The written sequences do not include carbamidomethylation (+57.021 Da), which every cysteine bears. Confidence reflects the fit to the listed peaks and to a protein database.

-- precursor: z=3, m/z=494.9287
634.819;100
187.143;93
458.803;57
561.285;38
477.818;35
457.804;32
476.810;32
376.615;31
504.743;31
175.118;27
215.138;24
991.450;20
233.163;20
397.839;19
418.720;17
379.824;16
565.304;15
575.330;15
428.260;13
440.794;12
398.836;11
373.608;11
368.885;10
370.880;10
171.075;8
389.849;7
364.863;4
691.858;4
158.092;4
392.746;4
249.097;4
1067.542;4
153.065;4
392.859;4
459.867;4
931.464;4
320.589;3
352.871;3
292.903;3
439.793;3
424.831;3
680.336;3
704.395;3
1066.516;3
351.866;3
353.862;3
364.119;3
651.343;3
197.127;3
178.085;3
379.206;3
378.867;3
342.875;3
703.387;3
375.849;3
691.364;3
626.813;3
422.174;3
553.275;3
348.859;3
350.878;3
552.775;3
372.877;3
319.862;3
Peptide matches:
#1 TLFIGDRDNLYR (high, 99%)
PTMs: none
Formula: C66H103N19O20
Theoretical neutral mass: 1481.7627 Da
Share of listed intensity explained: 47%
Stretches of unproven order: G5-D6, N9-Y11
Marked peaks: 175.118: y1, 565.304: y4, 680.336: y5, 418.720: y6^2, 504.743: y8^2, 561.285: y9^2, 634.819: y10^2, 691.364: y11^2, 215.138: b2, 158.092: y1-NH3, 991.450: y8-NH3, 552.775: y9-NH3^2, 197.127: b2-H2O, 187.143: a2, 553.275: y9-NH3^2 iso1

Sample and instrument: The sample was sourced from Homo sapiens. Sample details: material: monocyte culture supernatant (secretome); method: SDS-PAGE in-gel digest, nanoLC-MS/MS Q Exactive HCD, label-free. The proteins had been digested by trypsin. MS2 fragmentation method: HCD.